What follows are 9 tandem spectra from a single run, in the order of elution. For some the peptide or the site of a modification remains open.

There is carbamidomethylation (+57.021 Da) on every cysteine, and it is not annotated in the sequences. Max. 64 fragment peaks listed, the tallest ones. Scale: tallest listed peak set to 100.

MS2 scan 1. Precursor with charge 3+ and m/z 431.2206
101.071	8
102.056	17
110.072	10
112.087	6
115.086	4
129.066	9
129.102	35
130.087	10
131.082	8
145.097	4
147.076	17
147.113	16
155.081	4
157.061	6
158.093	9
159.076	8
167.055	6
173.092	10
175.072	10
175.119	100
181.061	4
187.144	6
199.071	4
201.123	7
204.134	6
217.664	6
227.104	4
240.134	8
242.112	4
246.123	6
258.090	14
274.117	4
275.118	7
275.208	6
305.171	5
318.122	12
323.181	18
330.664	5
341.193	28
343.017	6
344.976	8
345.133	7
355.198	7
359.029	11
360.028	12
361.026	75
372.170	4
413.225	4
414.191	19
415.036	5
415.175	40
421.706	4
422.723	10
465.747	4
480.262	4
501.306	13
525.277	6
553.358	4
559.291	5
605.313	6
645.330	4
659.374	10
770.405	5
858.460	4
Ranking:
- SSSATAQGTPEKK [90%]
Calculated mass: 1290.6416 Da
Error: -1.2 ppm
Protein's organism: Homo sapiens
Termini: one end was not made by the enzyme
Assigned peaks:
101.071	8	immonium Q
102.056	17	immonium E
110.072	10	unknown
112.087	6	unknown
115.086	4	unknown
129.066	9	unknown
129.102	35	y(1)-H2O
130.087	10	y(1)-NH3
131.082	8	unknown
145.097	4	unknown
147.076	17	a(2)
147.113	16	y(1)
155.081	4	unknown
157.061	6	b(2)-H2O
158.093	9	unknown
159.076	8	unknown
167.055	6	unknown
173.092	10	unknown
175.072	10	b(2)
175.119	100	unknown
181.061	4	unknown
187.144	6	unknown
199.071	4	unknown
201.123	7	unknown
204.134	6	unknown
217.664	6	unknown
227.104	4	unknown
240.134	8	unknown
242.112	4	unknown
246.123	6	unknown
258.090	14	unknown
274.117	4	unknown
275.118	7	unknown
275.208	6	y(2)
305.171	5	unknown
318.122	12	unknown
323.181	18	unknown
330.664	5	unknown
341.193	28	unknown
343.017	6	unknown
344.976	8	unknown
345.133	7	unknown
355.198	7	unknown
359.029	11	unknown
360.028	12	unknown
361.026	75	unknown
372.170	4	unknown
413.225	4	unknown
414.191	19	unknown
415.036	5	unknown
415.175	40	unknown
421.706	4	unknown
422.723	10	unknown
465.747	4	unknown
480.262	4	y(9)++
501.306	13	y(4)
525.277	6	unknown
553.358	4	unknown
559.291	5	y(11)++
605.313	6	unknown
645.330	4	unknown
659.374	10	y(6)
770.405	5	y(7)-NH3
858.460	4	y(8)

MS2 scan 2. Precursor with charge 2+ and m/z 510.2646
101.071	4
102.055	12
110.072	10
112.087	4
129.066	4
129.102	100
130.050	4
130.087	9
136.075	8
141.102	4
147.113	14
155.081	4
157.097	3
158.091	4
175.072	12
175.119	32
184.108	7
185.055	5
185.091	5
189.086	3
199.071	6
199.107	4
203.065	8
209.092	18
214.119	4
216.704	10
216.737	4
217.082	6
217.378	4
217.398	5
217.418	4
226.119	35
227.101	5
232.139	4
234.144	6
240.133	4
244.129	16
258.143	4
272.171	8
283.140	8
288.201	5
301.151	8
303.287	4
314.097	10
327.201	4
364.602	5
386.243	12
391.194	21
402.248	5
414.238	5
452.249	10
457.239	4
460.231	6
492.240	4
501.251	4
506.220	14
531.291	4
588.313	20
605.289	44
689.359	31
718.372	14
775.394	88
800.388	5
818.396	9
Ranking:
- DKGIVDSER selected as M+1 [99%]
Calculated mass: 1017.5091 Da
Protein's organism: Homo sapiens
Assigned peaks:
101.071	4	unknown
102.055	12	immonium E
110.072	10	unknown
112.087	4	immonium R-NH3
129.066	4	unknown
129.102	100	unknown
130.050	4	unknown
130.087	9	unknown
136.075	8	unknown
141.102	4	unknown
147.113	14	unknown
155.081	4	unknown
157.097	3	unknown
158.091	4	y(1)-NH3
175.072	12	int(DS-CO)
175.119	32	y(1)
184.108	7	unknown
185.055	5	int(DS-H2O)
185.091	5	unknown
189.086	3	int(SE-CO)
199.071	6	int(SE-H2O)
199.107	4	b(4)-NH3++
203.065	8	int(DS)
209.092	18	unknown
214.119	4	unknown
216.704	10	unknown
216.737	4	unknown
217.082	6	int(SE)
217.378	4	unknown
217.398	5	unknown
217.418	4	unknown
226.119	35	b(2)-H2O
227.101	5	b(2)-NH3
232.139	4	unknown
234.144	6	unknown
240.133	4	unknown
244.129	16	b(2)
258.143	4	unknown
272.171	8	unknown
283.140	8	b(3)-H2O
288.201	5	unknown
301.151	8	b(3)
303.287	4	unknown
314.097	10	unknown
327.201	4	unknown
364.602	5	unknown
386.243	12	a(4)
391.194	21	y(3)
402.248	5	unknown
414.238	5	b(4)
452.249	10	y(8)++
457.239	4	unknown
460.231	6	unknown
492.240	4	unknown
501.251	4	parent-NH3++
506.220	14	y(4)
531.291	4	unknown
588.313	20	unknown
605.289	44	y(5)
689.359	31	unknown
718.372	14	y(6)
775.394	88	y(7)
800.388	5	unknown
818.396	9	unknown

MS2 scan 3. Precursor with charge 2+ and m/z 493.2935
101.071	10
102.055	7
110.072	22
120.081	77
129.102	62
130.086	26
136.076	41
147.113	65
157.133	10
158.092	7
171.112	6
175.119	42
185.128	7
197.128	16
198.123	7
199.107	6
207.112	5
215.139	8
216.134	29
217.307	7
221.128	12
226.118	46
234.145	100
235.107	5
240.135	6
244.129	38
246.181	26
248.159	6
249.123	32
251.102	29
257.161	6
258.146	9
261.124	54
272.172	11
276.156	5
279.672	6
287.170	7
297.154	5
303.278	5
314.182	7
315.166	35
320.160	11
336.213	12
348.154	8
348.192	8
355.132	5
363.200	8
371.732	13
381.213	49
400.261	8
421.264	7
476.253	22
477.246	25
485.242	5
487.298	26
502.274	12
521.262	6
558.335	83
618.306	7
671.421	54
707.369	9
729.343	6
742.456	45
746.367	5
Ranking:
- GSVAIASKPR [99%]
Calculated mass: 984.5716 Da
Error: +0.8 ppm
Protein's organism: Homo sapiens
Termini: one end was not made by the enzyme
Assigned peaks:
101.071	10	unknown
102.055	7	unknown
110.072	22	unknown
120.081	77	unknown
129.102	62	unknown
130.086	26	unknown
136.076	41	unknown
147.113	65	unknown
157.133	10	unknown
158.092	7	y(1)-NH3
171.112	6	unknown
175.119	42	y(1)
185.128	7	unknown
197.128	16	unknown
198.123	7	unknown
199.107	6	unknown
207.112	5	unknown
215.139	8	unknown
216.134	29	a(3)
217.307	7	unknown
221.128	12	unknown
226.118	46	b(3)-H2O
234.145	100	unknown
235.107	5	unknown
240.135	6	int(SVA-H2O)
244.129	38	b(3)
246.181	26	unknown
248.159	6	unknown
249.123	32	unknown
251.102	29	unknown
257.161	6	unknown
258.146	9	int(SVA)
261.124	54	unknown
272.172	11	y(2)
276.156	5	unknown
279.672	6	y(5)++
287.170	7	a(4)
297.154	5	b(4)-H2O
303.278	5	unknown
314.182	7	unknown
315.166	35	b(4)
320.160	11	unknown
336.213	12	y(6)++
348.154	8	unknown
348.192	8	unknown
355.132	5	unknown
363.200	8	unknown
371.732	13	y(7)++
381.213	49	unknown
400.261	8	unknown
421.264	7	y(8)++
476.253	22	unknown
477.246	25	unknown
485.242	5	unknown
487.298	26	y(4)
502.274	12	unknown
521.262	6	unknown
558.335	83	y(5)
618.306	7	unknown
671.421	54	y(6)
707.369	9	unknown
729.343	6	unknown
742.456	45	y(7)
746.367	5	unknown

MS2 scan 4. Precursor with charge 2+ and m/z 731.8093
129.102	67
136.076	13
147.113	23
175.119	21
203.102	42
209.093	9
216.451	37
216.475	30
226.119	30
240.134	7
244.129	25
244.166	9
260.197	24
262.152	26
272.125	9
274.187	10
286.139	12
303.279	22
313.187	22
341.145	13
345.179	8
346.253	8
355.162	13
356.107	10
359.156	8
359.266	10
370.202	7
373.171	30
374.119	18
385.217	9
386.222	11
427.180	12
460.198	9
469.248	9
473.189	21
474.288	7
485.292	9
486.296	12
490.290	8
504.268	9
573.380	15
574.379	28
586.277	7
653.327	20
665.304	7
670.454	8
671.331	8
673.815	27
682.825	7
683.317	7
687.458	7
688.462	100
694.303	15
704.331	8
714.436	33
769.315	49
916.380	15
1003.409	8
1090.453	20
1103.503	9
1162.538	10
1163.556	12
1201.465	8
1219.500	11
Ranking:
- DKESSFPSKSS(ph)PS [50%]
- DKESSFPSKS(ph)SPS [35%]
- DKESSFPS(ph)KSSPS [15%]
The doubt is over which residue is modified.
Protein's organism: Homo sapiens
Assigned peaks under the best match:
129.102	67	unknown
136.076	13	unknown
147.113	23	unknown
175.119	21	unknown
203.102	42	y(2)
209.093	9	unknown
216.451	37	unknown
216.475	30	unknown
226.119	30	b(2)-H2O
240.134	7	unknown
244.129	25	b(2)
244.166	9	unknown
260.197	24	unknown
262.152	26	unknown
272.125	9	y(3)-H3PO4
274.187	10	unknown
286.139	12	unknown
303.279	22	unknown
313.187	22	int(PSK)
341.145	13	unknown
345.179	8	a(3)
346.253	8	unknown
355.162	13	b(3)-H2O
356.107	10	unknown
359.156	8	y(4)-H3PO4
359.266	10	unknown
370.202	7	unknown
373.171	30	b(3)
374.119	18	unknown
385.217	9	unknown
386.222	11	unknown
427.180	12	unknown
460.198	9	b(4)
469.248	9	unknown
473.189	21	unknown
474.288	7	unknown
485.292	9	unknown
486.296	12	unknown
490.290	8	unknown
504.268	9	unknown
573.380	15	unknown
574.379	28	unknown
586.277	7	unknown
653.327	20	unknown
665.304	7	unknown
670.454	8	unknown
671.331	8	y(7)-H3PO4
673.815	27	unknown
682.825	7	parent-H3PO4++
683.317	7	unknown
687.458	7	unknown
688.462	100	unknown
694.303	15	b(6)
704.331	8	unknown
714.436	33	unknown
769.315	49	y(7)
916.380	15	y(8)
1003.409	8	y(9)
1090.453	20	y(10)
1103.503	9	unknown
1162.538	10	b(11)-H3PO4
1163.556	12	unknown
1201.465	8	y(11)-H2O
1219.500	11	unknown

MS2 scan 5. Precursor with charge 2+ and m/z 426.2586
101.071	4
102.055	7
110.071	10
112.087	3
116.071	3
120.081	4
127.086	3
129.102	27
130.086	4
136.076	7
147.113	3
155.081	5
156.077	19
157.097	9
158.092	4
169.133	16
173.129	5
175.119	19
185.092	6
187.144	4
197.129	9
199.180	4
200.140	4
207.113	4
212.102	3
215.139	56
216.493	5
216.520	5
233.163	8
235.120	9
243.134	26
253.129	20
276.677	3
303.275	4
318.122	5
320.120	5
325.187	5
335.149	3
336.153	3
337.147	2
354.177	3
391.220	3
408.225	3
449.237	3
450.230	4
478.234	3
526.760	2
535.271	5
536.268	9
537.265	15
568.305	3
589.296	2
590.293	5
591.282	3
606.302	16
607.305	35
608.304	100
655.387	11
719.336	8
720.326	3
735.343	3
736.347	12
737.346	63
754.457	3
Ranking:
- PVQVVGPR [45%]
Assigned peaks:
101.071	4	immonium Q
102.055	7	unknown
110.071	10	unknown
112.087	3	immonium R-NH3
116.071	3	unknown
120.081	4	unknown
127.086	3	unknown
129.102	27	unknown
130.086	4	unknown
136.076	7	unknown
147.113	3	unknown
155.081	5	unknown
156.077	19	unknown
157.097	9	unknown
158.092	4	y(1)-NH3
169.133	16	a(2)
173.129	5	unknown
175.119	19	y(1)
185.092	6	unknown
187.144	4	unknown
197.129	9	b(2)
199.180	4	unknown
200.140	4	unknown
207.113	4	unknown
212.102	3	unknown
215.139	56	unknown
216.493	5	unknown
216.520	5	unknown
233.163	8	unknown
235.120	9	unknown
243.134	26	unknown
253.129	20	unknown
276.677	3	unknown
303.275	4	unknown
318.122	5	unknown
320.120	5	unknown
325.187	5	b(3)
335.149	3	unknown
336.153	3	unknown
337.147	2	unknown
354.177	3	unknown
391.220	3	unknown
408.225	3	unknown
449.237	3	unknown
450.230	4	unknown
478.234	3	unknown
526.760	2	unknown
535.271	5	unknown
536.268	9	unknown
537.265	15	unknown
568.305	3	unknown
589.296	2	unknown
590.293	5	unknown
591.282	3	unknown
606.302	16	unknown
607.305	35	unknown
608.304	100	unknown
655.387	11	y(6)
719.336	8	unknown
720.326	3	unknown
735.343	3	unknown
736.347	12	unknown
737.346	63	unknown
754.457	3	y(7)

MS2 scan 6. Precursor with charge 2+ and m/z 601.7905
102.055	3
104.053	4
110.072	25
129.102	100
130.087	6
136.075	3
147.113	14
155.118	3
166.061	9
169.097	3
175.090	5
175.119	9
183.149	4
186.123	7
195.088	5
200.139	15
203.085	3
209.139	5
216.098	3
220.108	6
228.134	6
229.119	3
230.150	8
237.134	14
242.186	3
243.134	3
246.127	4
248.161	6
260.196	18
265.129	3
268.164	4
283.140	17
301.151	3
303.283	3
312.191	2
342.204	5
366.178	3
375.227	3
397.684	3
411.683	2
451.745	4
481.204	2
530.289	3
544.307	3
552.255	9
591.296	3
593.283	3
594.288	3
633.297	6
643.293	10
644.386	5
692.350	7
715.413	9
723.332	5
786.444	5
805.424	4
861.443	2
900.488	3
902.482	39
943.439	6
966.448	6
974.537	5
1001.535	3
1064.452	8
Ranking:
- VHEDIEMTKT [90%]
Calculated mass: 1201.5649 Da
Error: +1.3 ppm
Protein's organism: Homo sapiens
Termini: one end was not made by the enzyme
Assigned peaks:
102.055	3	y(1)-H2O
104.053	4	immonium M
110.072	25	immonium H
129.102	100	unknown
130.087	6	unknown
136.075	3	unknown
147.113	14	unknown
155.118	3	unknown
166.061	9	unknown
169.097	3	unknown
175.090	5	unknown
175.119	9	unknown
183.149	4	unknown
186.123	7	unknown
195.088	5	unknown
200.139	15	unknown
203.085	3	unknown
209.139	5	a(2)
216.098	3	unknown
220.108	6	unknown
228.134	6	unknown
229.119	3	unknown
230.150	8	y(2)-H2O
237.134	14	b(2)
242.186	3	unknown
243.134	3	unknown
246.127	4	unknown
248.161	6	y(2)
260.196	18	unknown
265.129	3	unknown
268.164	4	unknown
283.140	17	unknown
301.151	3	unknown
303.283	3	unknown
312.191	2	unknown
342.204	5	unknown
366.178	3	b(3)
375.227	3	unknown
397.684	3	unknown
411.683	2	unknown
451.745	4	unknown
481.204	2	b(4)
530.289	3	unknown
544.307	3	unknown
552.255	9	y(9)++
591.296	3	unknown
593.283	3	parent-NH3++
594.288	3	b(5)
633.297	6	unknown
643.293	10	unknown
644.386	5	unknown
692.350	7	unknown
715.413	9	unknown
723.332	5	b(6)
786.444	5	unknown
805.424	4	unknown
861.443	2	unknown
900.488	3	unknown
902.482	39	unknown
943.439	6	unknown
966.448	6	y(8)
974.537	5	unknown
1001.535	3	unknown
1064.452	8	unknown

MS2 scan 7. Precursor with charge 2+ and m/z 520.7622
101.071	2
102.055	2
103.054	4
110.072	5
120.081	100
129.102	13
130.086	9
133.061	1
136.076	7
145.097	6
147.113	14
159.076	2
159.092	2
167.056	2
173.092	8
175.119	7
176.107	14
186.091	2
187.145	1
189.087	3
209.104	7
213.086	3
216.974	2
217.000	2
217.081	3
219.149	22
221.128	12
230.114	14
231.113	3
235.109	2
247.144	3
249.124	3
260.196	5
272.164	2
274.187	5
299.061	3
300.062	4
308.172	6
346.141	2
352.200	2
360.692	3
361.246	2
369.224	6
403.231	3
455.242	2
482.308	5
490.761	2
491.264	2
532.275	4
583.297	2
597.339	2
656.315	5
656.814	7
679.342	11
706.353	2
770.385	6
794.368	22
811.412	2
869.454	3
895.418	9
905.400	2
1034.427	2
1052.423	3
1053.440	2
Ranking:
- AHVFQIDPN [70%]
Assigned peaks:
101.071	2	immonium Q
102.055	2	unknown
103.054	4	unknown
110.072	5	immonium H
120.081	100	immonium F
129.102	13	unknown
130.086	9	unknown
133.061	1	y(1)
136.076	7	unknown
145.097	6	unknown
147.113	14	unknown
159.076	2	unknown
159.092	2	unknown
167.056	2	unknown
173.092	8	unknown
175.119	7	unknown
176.107	14	unknown
186.091	2	unknown
187.145	1	unknown
189.087	3	unknown
209.104	7	b(2)
213.086	3	y(2)-NH3
216.974	2	unknown
217.000	2	unknown
217.081	3	unknown
219.149	22	int(VF-CO)
221.128	12	unknown
230.114	14	y(2)
231.113	3	unknown
235.109	2	unknown
247.144	3	int(VF)
249.124	3	unknown
260.196	5	unknown
272.164	2	unknown
274.187	5	unknown
299.061	3	unknown
300.062	4	unknown
308.172	6	b(3)
346.141	2	unknown
352.200	2	unknown
360.692	3	unknown
361.246	2	unknown
369.224	6	unknown
403.231	3	unknown
455.242	2	b(4)
482.308	5	unknown
490.761	2	unknown
491.264	2	unknown
532.275	4	unknown
583.297	2	b(5)
597.339	2	unknown
656.315	5	unknown
656.814	7	unknown
679.342	11	unknown
706.353	2	unknown
770.385	6	unknown
794.368	22	unknown
811.412	2	b(7)
869.454	3	unknown
895.418	9	unknown
905.400	2	unknown
1034.427	2	unknown
1052.423	3	unknown
1053.440	2	unknown

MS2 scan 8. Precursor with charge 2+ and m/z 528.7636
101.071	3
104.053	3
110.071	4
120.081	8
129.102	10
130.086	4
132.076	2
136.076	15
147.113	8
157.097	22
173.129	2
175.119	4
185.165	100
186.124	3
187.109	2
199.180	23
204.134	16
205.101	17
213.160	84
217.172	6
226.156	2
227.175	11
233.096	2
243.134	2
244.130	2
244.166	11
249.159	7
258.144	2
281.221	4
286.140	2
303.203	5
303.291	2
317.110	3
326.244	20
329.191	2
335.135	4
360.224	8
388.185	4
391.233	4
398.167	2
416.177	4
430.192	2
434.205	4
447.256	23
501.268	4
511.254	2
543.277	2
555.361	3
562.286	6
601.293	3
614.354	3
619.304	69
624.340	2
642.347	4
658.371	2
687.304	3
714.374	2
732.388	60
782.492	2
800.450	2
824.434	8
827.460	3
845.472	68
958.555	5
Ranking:
- TMGNYVFPK [45%]
Assigned peaks:
101.071	3	unknown
104.053	3	immonium M
110.071	4	unknown
120.081	8	immonium F
129.102	10	y(1)-H2O
130.086	4	y(1)-NH3
132.076	2	unknown
136.076	15	immonium Y
147.113	8	y(1)
157.097	22	unknown
173.129	2	unknown
175.119	4	unknown
185.165	100	unknown
186.124	3	unknown
187.109	2	unknown
199.180	23	unknown
204.134	16	unknown
205.101	17	a(2)
213.160	84	unknown
217.172	6	unknown
226.156	2	y(2)-H2O
227.175	11	unknown
233.096	2	b(2)
243.134	2	unknown
244.130	2	unknown
244.166	11	y(2)
249.159	7	unknown
258.144	2	unknown
281.221	4	unknown
286.140	2	unknown
303.203	5	unknown
303.291	2	unknown
317.110	3	unknown
326.244	20	unknown
329.191	2	unknown
335.135	4	unknown
360.224	8	unknown
388.185	4	unknown
391.233	4	y(3)
398.167	2	unknown
416.177	4	unknown
430.192	2	unknown
434.205	4	unknown
447.256	23	unknown
501.268	4	unknown
511.254	2	unknown
543.277	2	unknown
555.361	3	unknown
562.286	6	unknown
601.293	3	unknown
614.354	3	unknown
619.304	69	unknown
624.340	2	unknown
642.347	4	unknown
658.371	2	unknown
687.304	3	unknown
714.374	2	unknown
732.388	60	unknown
782.492	2	unknown
800.450	2	unknown
824.434	8	y(7)
827.460	3	unknown
845.472	68	unknown
958.555	5	unknown

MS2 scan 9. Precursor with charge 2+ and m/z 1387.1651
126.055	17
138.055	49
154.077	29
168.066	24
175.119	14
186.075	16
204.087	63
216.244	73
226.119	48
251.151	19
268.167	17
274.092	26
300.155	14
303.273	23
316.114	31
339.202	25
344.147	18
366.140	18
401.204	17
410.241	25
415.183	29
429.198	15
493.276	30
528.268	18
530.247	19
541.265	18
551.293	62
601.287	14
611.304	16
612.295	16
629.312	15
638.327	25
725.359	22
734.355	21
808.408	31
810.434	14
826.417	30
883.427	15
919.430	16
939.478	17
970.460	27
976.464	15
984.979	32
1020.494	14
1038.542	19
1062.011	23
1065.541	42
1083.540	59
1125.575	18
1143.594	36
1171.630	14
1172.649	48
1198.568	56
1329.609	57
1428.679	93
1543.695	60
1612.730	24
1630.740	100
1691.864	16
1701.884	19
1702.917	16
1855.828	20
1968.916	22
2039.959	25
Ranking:
- HLSNVSSTGSIDMVDSPQLATLADEVS [99%]
Calculated mass: 2772.3124 Da
Error: +1.2 ppm
Protein's organism: Homo sapiens
Termini: one end was not made by the enzyme
Assigned peaks:
126.055	17	unknown
138.055	49	unknown
154.077	29	unknown
168.066	24	unknown
175.119	14	unknown
186.075	16	unknown
204.087	63	unknown
216.244	73	unknown
226.119	48	int(PQ)
251.151	19	b(2)
268.167	17	unknown
274.092	26	unknown
300.155	14	int(LAD)
303.273	23	unknown
316.114	31	int(ADE)
339.202	25	int(PQL)
344.147	18	int(DEV)
366.140	18	unknown
401.204	17	int(TLAD)
410.241	25	int(PQLA)
415.183	29	int(ADEV)
429.198	15	int(LADE)
493.276	30	unknown
528.268	18	unknown
530.247	19	unknown
541.265	18	unknown
551.293	62	b(5)
601.287	14	unknown
611.304	16	unknown
612.295	16	unknown
629.312	15	unknown
638.327	25	b(6)
725.359	22	b(7)
734.355	21	y(7)
808.408	31	b(8)-H2O
810.434	14	unknown
826.417	30	b(8)
883.427	15	b(9)
919.430	16	b(18)-H2O++
939.478	17	unknown
970.460	27	b(10)
976.464	15	b(19)-NH3++
984.979	32	b(19)++
1020.494	14	b(20)++
1038.542	19	unknown
1062.011	23	b(21)-H2O++
1065.541	42	b(11)-H2O
1083.540	59	b(11)
1125.575	18	y(11)-H2O
1143.594	36	y(11)
1171.630	14	unknown
1172.649	48	unknown
1198.568	56	b(12)
1329.609	57	b(13)
1428.679	93	b(14)
1543.695	60	b(15)
1612.730	24	b(16)-H2O
1630.740	100	b(16)
1691.864	16	unknown
1701.884	19	unknown
1702.917	16	unknown
1855.828	20	b(18)
1968.916	22	b(19)
2039.959	25	b(20)

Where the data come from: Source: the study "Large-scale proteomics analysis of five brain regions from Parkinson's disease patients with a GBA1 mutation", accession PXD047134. Species of origin: Homo sapiens. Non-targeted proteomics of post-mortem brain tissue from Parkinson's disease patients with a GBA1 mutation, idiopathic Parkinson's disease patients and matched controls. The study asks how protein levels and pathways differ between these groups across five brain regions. Experimental condition: material: brain tissue; clinical group: idiopathic Parkinson's disease. Enzymatic digestion was performed using trypsin. Peptides were fragmented with HCD and the spectra were recorded on Q Exactive HF.